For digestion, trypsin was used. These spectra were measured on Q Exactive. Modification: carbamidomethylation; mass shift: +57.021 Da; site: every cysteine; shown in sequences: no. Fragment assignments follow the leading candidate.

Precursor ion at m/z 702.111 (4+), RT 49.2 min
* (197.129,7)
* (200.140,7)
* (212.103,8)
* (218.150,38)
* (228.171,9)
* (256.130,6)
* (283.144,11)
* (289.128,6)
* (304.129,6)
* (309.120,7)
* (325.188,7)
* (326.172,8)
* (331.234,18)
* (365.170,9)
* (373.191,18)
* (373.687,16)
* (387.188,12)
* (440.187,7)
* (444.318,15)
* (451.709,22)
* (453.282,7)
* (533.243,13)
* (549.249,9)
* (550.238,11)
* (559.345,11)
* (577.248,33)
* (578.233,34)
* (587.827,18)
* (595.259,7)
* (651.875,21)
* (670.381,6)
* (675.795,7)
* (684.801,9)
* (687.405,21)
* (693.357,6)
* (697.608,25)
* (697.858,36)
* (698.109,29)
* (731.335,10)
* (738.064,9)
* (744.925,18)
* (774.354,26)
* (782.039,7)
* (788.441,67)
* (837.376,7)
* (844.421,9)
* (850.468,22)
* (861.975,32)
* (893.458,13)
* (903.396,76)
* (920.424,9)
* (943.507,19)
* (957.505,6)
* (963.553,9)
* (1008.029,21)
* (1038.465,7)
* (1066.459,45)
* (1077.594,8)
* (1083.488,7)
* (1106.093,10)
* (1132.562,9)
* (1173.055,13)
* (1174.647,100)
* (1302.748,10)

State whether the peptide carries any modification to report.
The answer is no.

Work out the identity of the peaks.
218.150 = y2; 331.234 = y3; 444.318 = y4; 559.345 = y5; 687.405 = y6; 850.468 = y7; 963.553 = y8; 1077.594 = y9; 1174.647 = y10; 587.827 = y10++; 1302.748 = y11; 651.875 = y11++; 744.925 = y13++; 788.441 = y14++; 861.975 = y15++; 943.507 = y16++; 1008.029 = y17++; 1106.093 = y19++; 595.259 = b5; 920.424 = b8; 1083.488 = b9; 200.140 = y2-H2O; 670.381 = y6-NH3; 440.187 = b4-H2O; 577.248 = b5-H2O; 578.233 = b5-NH3; 289.128 = b5-H2O++; 774.354 = b7-NH3; 387.188 = b7-H2O++; 903.396 = b8-NH3; 451.709 = b8-H2O++; 1066.459 = b9-NH3; 533.243 = b9-H2O++; 1173.055 = b20-NH3++; 697.608 = parent-H2O++++; 697.858 = parent-NH3++++; 197.129 = int(PV); 212.103 = int(PN); 228.171 = int(VK); 325.188 = int(PNL); 326.172 = int(PVE); 453.282 = int(KPNL); 731.335 = int(PNLYQD); 698.109 = parent-NH3++++ isotope

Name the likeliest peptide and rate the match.
QSQNHPVEYFSSVKPNLYQDIIAK (confidence 0.99)

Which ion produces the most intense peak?
m/z 1174.647 is identified as y10, representing the last 10 residues (PNLYQDIIAK), charge 1+.